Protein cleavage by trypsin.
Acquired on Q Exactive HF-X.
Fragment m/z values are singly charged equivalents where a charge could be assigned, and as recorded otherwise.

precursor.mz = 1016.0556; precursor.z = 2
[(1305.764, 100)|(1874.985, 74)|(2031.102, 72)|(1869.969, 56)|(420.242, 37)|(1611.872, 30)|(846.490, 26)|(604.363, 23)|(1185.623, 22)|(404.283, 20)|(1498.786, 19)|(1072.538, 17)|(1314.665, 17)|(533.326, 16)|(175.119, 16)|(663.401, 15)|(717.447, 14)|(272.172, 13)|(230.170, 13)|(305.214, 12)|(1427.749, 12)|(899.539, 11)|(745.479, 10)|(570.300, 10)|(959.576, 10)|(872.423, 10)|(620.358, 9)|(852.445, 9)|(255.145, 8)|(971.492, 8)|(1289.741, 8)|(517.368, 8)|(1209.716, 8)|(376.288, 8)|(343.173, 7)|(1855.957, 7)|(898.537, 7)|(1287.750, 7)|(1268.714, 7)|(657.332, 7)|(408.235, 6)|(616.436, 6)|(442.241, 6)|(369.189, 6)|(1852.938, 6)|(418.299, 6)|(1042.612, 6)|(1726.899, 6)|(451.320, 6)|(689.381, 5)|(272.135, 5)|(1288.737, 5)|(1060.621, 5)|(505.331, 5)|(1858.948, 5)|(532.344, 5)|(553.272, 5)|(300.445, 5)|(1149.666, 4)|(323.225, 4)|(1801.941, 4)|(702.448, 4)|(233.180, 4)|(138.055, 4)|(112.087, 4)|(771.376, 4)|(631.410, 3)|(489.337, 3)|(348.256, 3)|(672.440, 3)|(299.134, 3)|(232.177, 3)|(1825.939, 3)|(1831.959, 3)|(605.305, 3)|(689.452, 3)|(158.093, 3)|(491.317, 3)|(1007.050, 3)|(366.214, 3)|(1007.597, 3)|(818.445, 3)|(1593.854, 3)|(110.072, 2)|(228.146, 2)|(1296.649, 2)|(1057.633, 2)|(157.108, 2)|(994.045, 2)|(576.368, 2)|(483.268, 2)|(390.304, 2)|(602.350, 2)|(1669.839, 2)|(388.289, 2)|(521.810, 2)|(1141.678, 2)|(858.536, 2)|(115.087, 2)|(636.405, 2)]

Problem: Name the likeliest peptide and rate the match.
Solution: (tmtpro)-DIALEITVTNSPSNPR (99%)

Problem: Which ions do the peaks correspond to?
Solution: 175.12: y1, 272.17: y2, 570.30: y5, 657.33: y6, 771.38: y7, 872.42: y8, 971.49: y9, 1072.54: y10, 1185.62: y11, 1314.67: y12, 1427.75: y13, 1498.79: y14, 1611.87: y15, 420.24: b1, 533.33: b2, 604.36: b3, 717.45: b4, 846.49: b5, 959.58: b6, 1060.62: b7, 157.11: y1-H2O, 158.09: y1-NH3, 255.15: y2-NH3, 369.19: y3-NH3, 553.27: y5-NH3, 1296.65: y12-H2O, 1593.85: y15-H2O, 1042.61: b7-H2O, 1141.68: b8-H2O, 505.33: a2, 576.37: a3, 689.45: a4, 1007.05: prec-H2O 2+, 2031.10: prec, 299.13: internal NSP, 112.09: R-NH3 immonium, 305.21: tag ion